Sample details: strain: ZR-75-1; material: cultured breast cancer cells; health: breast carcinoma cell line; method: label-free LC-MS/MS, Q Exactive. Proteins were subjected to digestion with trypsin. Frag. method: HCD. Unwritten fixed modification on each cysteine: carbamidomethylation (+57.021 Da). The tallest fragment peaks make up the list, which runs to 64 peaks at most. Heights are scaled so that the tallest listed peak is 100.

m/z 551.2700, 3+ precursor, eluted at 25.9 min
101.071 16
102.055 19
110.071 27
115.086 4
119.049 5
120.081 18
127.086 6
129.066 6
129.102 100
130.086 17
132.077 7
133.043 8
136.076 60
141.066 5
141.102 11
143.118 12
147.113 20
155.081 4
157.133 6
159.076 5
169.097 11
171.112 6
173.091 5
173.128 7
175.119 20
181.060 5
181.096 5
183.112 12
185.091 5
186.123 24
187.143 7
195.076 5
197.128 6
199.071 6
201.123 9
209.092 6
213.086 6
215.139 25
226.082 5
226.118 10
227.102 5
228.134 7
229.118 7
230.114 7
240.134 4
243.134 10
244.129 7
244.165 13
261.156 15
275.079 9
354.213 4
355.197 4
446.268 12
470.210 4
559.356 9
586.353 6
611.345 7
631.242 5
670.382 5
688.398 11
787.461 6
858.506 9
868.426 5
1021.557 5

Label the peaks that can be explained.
{"imm E": 102.055, "y1-H2O": 129.102, "y1-NH3": 130.086, "imm C(cam)": 133.043, "imm Y": 136.076, "y1": 147.113, "a2": 215.139, "b2": 243.134, "y2-NH3": 244.129, "y2": 261.156, "y4": 446.268, "y5": 559.356, "b5": 631.242, "y6-H2O": 670.382, "y6": 688.398, "y7": 787.461, "y8": 858.506, "y9": 1021.557}

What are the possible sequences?
IENCNYAVELGKNK, 90%

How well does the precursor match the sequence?
Calculated m/z 551.2751 implies an error of -9.3 ppm.

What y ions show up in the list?
y1, y2, y4, y5, y6, y7, y8 and y9.

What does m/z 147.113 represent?
mz=147.113; ion=y1; description=the last residue (K), charge 1+